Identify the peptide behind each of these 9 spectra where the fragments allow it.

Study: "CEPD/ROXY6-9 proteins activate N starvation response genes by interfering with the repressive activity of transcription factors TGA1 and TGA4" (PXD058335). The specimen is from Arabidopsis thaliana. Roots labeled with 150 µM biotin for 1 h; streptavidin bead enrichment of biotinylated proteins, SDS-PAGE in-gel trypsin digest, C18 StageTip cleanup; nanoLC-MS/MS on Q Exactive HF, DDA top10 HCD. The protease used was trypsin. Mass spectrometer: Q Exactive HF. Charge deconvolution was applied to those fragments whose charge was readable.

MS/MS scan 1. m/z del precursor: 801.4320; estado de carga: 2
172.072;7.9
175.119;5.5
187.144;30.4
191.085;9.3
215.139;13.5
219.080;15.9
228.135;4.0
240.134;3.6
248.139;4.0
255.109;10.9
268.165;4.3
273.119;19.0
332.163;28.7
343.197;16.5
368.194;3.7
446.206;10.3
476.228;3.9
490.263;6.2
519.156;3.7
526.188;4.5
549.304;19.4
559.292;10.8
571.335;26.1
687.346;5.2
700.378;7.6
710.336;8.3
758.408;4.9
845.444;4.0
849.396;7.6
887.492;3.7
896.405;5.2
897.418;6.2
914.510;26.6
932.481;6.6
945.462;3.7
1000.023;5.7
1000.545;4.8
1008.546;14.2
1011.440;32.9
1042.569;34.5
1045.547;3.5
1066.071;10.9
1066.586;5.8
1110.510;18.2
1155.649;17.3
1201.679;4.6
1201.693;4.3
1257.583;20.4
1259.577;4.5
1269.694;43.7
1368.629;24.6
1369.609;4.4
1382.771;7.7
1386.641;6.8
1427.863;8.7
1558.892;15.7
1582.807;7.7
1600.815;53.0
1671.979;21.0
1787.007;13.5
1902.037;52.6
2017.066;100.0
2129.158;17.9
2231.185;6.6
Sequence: M[+15.9949]AINLQITEPWLR isolated at M+1, probability 99%
Formula: C72H117N19O20S | Explained intensity: 29% | Bond coverage: 8 of 12
Assignments: y10 (1269.69); y8 (1042.57); b3 (332.16); y7 (914.51); y4 (571.34); y9 (1155.65); internal-QIT (343.20); b2 (219.08); b5 (559.29); b4 (446.21); a2 (191.09); y11 (1382.77); y5 (700.38); y1 (175.12); b6 (687.35); b3-CH4SO (268.17)

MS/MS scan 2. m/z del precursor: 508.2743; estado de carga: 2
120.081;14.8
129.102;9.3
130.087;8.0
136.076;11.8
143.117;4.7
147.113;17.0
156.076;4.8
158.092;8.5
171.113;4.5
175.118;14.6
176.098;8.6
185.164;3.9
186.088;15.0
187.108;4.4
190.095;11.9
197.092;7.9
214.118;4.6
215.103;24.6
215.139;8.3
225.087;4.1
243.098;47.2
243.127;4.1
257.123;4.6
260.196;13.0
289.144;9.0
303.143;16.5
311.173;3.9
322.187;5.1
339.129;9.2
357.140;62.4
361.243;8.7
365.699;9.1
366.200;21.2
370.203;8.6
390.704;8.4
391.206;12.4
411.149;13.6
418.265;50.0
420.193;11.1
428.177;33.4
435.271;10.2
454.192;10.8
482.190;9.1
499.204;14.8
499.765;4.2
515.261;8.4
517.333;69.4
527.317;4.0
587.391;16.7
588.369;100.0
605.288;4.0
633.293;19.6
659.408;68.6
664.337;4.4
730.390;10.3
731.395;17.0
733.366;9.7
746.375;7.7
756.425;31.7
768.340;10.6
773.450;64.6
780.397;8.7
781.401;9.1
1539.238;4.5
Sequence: [+27.9949]-DVNAAVGTIK, probability 80%
Assignments: y6 (588.37); y5 (517.33); y7 (659.41); y8 (773.45); b3 (357.14); y4 (418.27); b2 (243.10); b4 (428.18); y8-NH3 (756.43); a2 (215.10); y1 (147.11); internal-NA (186.09); b4-NH3 (411.15); y2 (260.20); y1-H2O (129.10); b3-H2O (339.13); b5-NH3 (482.19); y3 (361.24); internal-NA-CO (158.09); internal-TI (215.14); y1-NH3 (130.09); internal-AV-CO (143.12); internal-VN (214.12); internal-NAA (257.12); internal-AV (171.11); parent-NH3²⁺ (499.77); b2-H2O (225.09)

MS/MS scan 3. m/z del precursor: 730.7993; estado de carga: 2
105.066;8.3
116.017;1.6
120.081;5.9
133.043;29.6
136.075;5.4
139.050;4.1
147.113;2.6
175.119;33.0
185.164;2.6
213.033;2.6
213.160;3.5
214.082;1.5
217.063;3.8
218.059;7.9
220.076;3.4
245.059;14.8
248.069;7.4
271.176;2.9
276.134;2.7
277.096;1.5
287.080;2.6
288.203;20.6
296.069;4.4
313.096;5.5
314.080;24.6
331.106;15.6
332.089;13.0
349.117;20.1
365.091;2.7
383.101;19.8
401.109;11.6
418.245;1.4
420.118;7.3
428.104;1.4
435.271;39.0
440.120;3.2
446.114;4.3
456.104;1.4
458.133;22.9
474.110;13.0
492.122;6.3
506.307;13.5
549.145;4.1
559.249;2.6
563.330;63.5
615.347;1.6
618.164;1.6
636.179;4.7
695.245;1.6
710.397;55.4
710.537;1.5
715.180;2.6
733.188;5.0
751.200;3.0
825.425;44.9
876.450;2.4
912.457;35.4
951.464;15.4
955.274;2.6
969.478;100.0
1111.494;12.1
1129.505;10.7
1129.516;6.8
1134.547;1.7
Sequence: C[+39.9949]TSC[+57.0215]GSDFGAFIR, probability 75%
Assignments: y9 (969.48); y5 (563.33); y6 (710.40); y7 (825.43); y3 (435.27); y8 (912.46); y1 (175.12); imm. C(cam) (133.04); b3-H2O (314.08); y2 (288.20); internal-TSC[+57.0215] (349.12); internal-TSC[+57.0215]-H2O (331.11); y9-H2O (951.46); b2 (245.06); y4 (506.31); b3 (332.09); b4-H2O (474.11); y10-H2O (1111.49); y10 (1129.51); internal-C[+57.0215]G (218.06); internal-SC[+57.0215] (248.07); internal-C[+57.0215]GSD (420.12); b4 (492.12); imm. F (120.08); b7-H2O (733.19); b6 (636.18); b5 (549.15); a2 (217.06); internal-SC[+57.0215]-CO (220.08); b7 (751.20); y2-NH3 (271.18); internal-FGA (276.13); b6-H2O (618.16); a1 (116.02); y3-NH3 (418.25)

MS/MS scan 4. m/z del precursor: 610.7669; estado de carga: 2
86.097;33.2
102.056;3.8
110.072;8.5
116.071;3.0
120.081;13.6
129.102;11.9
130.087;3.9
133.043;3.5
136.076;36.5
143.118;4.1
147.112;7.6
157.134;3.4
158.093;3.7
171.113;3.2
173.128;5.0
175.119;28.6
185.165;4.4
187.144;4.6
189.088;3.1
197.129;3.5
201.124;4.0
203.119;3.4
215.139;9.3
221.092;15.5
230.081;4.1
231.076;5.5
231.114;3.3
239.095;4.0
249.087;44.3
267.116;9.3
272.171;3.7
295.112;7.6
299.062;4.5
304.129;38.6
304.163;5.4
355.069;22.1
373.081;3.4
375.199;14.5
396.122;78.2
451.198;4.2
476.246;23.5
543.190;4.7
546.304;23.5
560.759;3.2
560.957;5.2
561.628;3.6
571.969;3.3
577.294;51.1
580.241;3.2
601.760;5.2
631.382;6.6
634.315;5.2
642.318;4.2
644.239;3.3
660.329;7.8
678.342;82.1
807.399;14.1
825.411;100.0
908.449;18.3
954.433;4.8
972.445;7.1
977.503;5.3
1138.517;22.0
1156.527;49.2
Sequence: [+27.9949]-GYM[+15.9949]FTTTAER, probability 85%
Formula: C52H77N13O19S | Explained intensity: 64% | Bond coverage: 8 of 9
Assignments: y7 (825.41); y6 (678.34); b3 (396.12); y5 (577.29); b2 (249.09); imm. Y (136.08); y1 (175.12); y4 (476.25); y8-CH4SO (908.45); a2 (221.09); y3 (375.20); y7-H2O (807.40); imm. F (120.08); internal-M[+15.9949]F-CO (267.12); y6-H2O (660.33); internal-M[+15.9949]F (295.11); y8 (972.45); b2-H2O (231.08); y2 (304.16); parent-H2O²⁺ (601.76); y8-H2O (954.43); b4 (543.19); imm. E (102.06); y1-NH3 (158.09); b5 (644.24); b5-CH4SO (580.24)

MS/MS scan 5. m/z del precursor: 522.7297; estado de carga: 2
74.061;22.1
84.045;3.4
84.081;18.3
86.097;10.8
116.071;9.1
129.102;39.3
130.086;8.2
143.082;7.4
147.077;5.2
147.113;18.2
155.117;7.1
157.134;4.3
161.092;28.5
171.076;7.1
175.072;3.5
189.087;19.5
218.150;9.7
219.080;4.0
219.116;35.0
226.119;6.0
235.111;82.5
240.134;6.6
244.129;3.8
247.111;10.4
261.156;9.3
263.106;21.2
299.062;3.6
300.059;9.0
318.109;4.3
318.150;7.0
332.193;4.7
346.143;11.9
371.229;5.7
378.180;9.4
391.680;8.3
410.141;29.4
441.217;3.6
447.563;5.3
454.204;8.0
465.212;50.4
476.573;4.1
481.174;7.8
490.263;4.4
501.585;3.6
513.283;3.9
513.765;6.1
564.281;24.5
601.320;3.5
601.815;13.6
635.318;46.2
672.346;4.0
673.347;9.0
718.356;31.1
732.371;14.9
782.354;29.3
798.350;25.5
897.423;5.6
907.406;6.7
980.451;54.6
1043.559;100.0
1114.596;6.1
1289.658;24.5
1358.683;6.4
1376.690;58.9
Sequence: M[+15.9949]VM[+31.9898]AVSC[+57.0215]AK, probability 90%
Formula: C40H73N11O15S3 | Explained intensity: 33% | Bond coverage: 8 of 8
Assignments: y4 (465.21); y6 (635.32); y1-H2O (129.10); a2 (219.12); b3 (410.14); y7 (798.35); y5 (564.28); imm. K-NH3 (84.08); y1 (147.11); b3-CH4SO (346.14); b2 (247.11); y2 (218.15); y3 (378.18); y1-NH3 (130.09); b4 (481.17); y8 (897.42)

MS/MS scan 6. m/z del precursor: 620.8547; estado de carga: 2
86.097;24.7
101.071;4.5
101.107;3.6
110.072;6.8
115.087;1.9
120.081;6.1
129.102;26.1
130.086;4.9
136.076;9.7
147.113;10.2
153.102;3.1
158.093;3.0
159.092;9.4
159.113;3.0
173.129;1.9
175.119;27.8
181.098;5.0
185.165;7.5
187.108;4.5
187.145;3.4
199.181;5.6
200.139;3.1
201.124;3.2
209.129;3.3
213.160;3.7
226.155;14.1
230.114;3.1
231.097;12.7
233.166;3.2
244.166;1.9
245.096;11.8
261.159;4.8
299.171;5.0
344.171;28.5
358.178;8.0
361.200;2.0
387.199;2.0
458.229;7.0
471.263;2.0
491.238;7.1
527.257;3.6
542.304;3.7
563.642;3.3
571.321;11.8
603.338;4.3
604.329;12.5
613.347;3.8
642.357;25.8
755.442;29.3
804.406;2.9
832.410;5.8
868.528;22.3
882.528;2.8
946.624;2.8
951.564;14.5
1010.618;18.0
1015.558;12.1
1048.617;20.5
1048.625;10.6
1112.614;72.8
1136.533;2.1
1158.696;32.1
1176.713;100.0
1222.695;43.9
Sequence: KPM[+15.9949]ILALARPD, probability 99%
Formula: C55H97N15O15S | Explained intensity: 40% | Bond coverage: 8 of 10
Assignments: y10 (1112.61); y7 (755.44); y6 (642.36); imm. L/I (86.10); y8 (868.53); y10-CH4SO (1048.62); b9 (1010.62); y9-CH4SO (951.56); b2 (226.16); y2 (231.10); y9 (1015.56); y5 (571.32); internal-PM[+15.9949]I (358.18); internal-PM[+15.9949]ILA (542.30); a1 (101.11); b2-NH3 (209.13); b9-CH4SO (946.62); internal-PM[+15.9949]IL (471.26); y3 (387.20)

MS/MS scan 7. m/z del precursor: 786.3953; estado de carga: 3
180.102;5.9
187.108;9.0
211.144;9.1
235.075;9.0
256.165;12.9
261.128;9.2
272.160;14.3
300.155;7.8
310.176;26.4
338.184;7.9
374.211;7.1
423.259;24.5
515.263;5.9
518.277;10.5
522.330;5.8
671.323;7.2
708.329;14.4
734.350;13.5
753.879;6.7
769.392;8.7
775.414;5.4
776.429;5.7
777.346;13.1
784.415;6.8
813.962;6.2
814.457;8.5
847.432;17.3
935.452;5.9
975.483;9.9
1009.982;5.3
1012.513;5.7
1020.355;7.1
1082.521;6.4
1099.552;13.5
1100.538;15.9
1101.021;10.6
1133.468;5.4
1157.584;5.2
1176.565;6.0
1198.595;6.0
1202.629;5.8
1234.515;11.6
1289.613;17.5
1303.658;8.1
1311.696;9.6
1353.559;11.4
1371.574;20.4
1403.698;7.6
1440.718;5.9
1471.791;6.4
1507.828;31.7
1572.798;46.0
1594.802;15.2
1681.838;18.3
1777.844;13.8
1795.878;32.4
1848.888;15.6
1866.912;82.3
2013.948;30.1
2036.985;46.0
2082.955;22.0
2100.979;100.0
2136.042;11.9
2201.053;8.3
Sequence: GVVSM[+15.9949]ANSGPHTNGSQFFVLYK isolated at M+1, probability 85%
Formula: C105H158N28O32S | Explained intensity: 53% | Bond coverage: 14 of 21
Assignments: y19 (2100.98); y17 (1866.91); y19-CH4SO (2036.99); y16 (1795.88); y18 (2013.95); y2 (310.18); y3 (423.26); y19-H2O (2082.96); y15 (1681.84); y20²⁺ (1100.54); y17-H2O (1848.89); y14 (1594.80); b3 (256.17); y20-CH4SO (2136.04); internal-SM[+15.9949] (235.08); internal-VS (187.11); y13²⁺ (769.39); y11 (1303.66); y12 (1440.72); y4 (522.33); y10 (1202.63)

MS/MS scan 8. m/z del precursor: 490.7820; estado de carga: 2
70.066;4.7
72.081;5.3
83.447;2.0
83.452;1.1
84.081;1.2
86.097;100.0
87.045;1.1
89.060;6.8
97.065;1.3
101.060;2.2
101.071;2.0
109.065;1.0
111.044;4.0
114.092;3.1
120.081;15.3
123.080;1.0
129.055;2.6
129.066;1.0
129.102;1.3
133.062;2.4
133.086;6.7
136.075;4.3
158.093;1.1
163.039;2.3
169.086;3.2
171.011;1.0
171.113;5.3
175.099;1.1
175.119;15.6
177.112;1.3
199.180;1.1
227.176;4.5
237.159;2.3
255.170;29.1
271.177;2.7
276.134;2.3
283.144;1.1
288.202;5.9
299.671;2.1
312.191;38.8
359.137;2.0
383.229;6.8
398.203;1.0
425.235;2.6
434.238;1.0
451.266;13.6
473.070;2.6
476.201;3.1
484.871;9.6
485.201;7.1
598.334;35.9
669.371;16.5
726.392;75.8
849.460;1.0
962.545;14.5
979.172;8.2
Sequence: [+27.9949]-ILGAFYLR, probability 85%
Formula: C48H73N11O11 | Explained intensity: 78% | Bond coverage: 6 of 7
Assignments: imm. L/I (86.10); y6 (726.39); b3 (312.19); y4 (598.33); b2 (255.17); y5 (669.37); y1 (175.12); imm. F (120.08); y3 (451.27); b4 (383.23); y2 (288.20); internal-LG (171.11); a2 (227.18); imm. Y (136.08); a1 (114.09); y2-NH3 (271.18); internal-GAF (276.13); b2-H2O (237.16); y4²⁺ (299.67); internal-GA-CO (101.07); y1-NH3 (158.09); internal-GA (129.07); y3-NH3 (434.24)

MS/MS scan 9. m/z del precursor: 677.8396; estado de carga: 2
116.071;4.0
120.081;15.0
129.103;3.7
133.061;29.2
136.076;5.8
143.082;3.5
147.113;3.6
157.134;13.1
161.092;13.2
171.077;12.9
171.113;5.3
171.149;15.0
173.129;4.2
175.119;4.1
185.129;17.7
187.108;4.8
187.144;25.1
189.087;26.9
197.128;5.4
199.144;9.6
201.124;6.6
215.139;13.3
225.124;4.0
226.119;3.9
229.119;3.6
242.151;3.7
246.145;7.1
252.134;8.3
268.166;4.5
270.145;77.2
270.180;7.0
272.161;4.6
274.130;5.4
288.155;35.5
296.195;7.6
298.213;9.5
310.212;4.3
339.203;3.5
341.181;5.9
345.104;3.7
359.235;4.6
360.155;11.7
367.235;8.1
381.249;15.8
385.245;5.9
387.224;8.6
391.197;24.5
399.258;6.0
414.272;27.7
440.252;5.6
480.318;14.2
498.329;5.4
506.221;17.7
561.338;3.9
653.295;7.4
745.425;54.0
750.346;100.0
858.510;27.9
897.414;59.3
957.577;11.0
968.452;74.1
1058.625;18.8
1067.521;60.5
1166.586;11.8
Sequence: TSVVAFPFDFD[-18.0106]K, probability 90%
Formula: C66H91N13O18 | Explained intensity: 60% | Bond coverage: 9 of 11
Assignments: y6 (750.35); b3-H2O (270.15); y8 (968.45); y9 (1067.52); y7 (897.41); b3 (288.16); b2 (189.09); y3 (391.20); y4 (506.22); imm. F (120.08); internal-VV-CO (171.15); a2 (161.09); b2-H2O (171.08); y10 (1166.59); internal-PFD (360.16); internal-VV (199.14); b4 (387.22); y5 (653.30); internal-VVA (270.18); b5-H2O (440.25); internal-VA (171.11); internal-SV (187.11); y2-H2O (226.12); y1-H2O (129.10); y1 (147.11)